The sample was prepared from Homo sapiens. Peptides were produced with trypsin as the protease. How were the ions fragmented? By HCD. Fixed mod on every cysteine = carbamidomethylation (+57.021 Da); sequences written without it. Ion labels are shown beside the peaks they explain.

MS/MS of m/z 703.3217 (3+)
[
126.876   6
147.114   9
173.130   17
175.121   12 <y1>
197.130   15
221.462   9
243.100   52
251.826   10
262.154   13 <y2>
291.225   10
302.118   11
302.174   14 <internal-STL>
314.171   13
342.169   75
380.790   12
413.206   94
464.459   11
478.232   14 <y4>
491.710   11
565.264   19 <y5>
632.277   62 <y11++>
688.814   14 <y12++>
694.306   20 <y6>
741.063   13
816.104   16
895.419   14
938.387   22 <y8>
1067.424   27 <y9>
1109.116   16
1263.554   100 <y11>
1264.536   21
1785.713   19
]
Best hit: [Carbamyl]-AQVAMSTLPVEDEESSESR
ID confidence: confident, 99%
Mods: carbamylation on the N-terminus
Elemental formula: C84H138N24O37S
Calculated mass: 2106.9375 Da
Bonds covered: 9 of 18
From protein: General transcription factor II-I (GTF2I, P78347)
Position in protein: 2-20
Observed mass: 2106.943 Da
Residues whose order the peaks leave open: A1-T7, P9-V10, D12-E13, S16-E17